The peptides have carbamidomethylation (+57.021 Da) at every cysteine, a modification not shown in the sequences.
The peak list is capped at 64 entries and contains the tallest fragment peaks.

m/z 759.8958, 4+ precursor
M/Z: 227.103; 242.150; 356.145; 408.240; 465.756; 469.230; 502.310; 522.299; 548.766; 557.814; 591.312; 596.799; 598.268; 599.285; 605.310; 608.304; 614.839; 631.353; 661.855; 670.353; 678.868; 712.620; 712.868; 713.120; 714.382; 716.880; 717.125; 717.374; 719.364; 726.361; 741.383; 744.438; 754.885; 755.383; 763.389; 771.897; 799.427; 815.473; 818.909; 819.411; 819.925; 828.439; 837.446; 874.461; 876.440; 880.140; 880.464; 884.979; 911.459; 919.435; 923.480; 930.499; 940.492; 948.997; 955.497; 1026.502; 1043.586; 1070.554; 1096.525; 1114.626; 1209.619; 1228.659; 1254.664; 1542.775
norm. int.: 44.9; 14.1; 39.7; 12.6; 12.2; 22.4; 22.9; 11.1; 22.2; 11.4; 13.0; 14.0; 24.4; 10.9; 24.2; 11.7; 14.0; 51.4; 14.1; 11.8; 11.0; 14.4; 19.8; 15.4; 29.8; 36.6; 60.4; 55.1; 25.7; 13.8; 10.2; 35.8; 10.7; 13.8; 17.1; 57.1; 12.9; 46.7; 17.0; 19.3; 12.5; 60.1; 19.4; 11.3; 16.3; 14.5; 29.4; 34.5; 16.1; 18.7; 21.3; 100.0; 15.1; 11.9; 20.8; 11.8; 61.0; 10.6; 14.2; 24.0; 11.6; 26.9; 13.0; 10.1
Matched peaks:
930.499: y8
1043.586: y9
828.439: y15^2
771.897: y14^2
631.353: y5
815.473: y7
227.103: internal PE
356.145: internal PEE
744.438: y6
884.979: y16^2
714.382: y13^2
1228.659: y11
598.268: internal PEEIE
1114.626: y10
502.310: y4
469.230: internal PEEI
955.497: y25^3
763.389: y14-NH3^2
940.492: y17-NH3^2
880.140: y23^3
242.150: a3
614.839: y11^2
755.383: precursor-H2O^4
799.427: y21^3
408.240: y7^2
819.925: y15-NH3^2
465.756: y8^2
948.997: y17^2
670.353: y12-NH3^2
557.814: y10^2
522.299: y9^2
678.868: y12^2
1542.775: y14
Possible sequences:
#1 ATPEEIEKNQQLIDAQNALDAIEQAKR (prob. 0.99)
Modifications: none
Theoretical neutral mass: 3035.5524 Da
Protein: Ferredoxin thioredoxin reductase alpha chain domain-containing protein (Esi_0021_0098, D7FQX7)
Neutral mass: 3035.554 Da

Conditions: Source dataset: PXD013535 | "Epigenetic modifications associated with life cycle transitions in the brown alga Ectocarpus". The sample was sourced from Ectocarpus siliculosus. Sample details: strain: Ec32; material: histones from isolated nuclei; extract: acid-extracted histones, SDS-PAGE gel band, protease digest. Proteolysis: trypsin. Acquisition details: instrument Q Exactive HF-X, fragmentation HCD.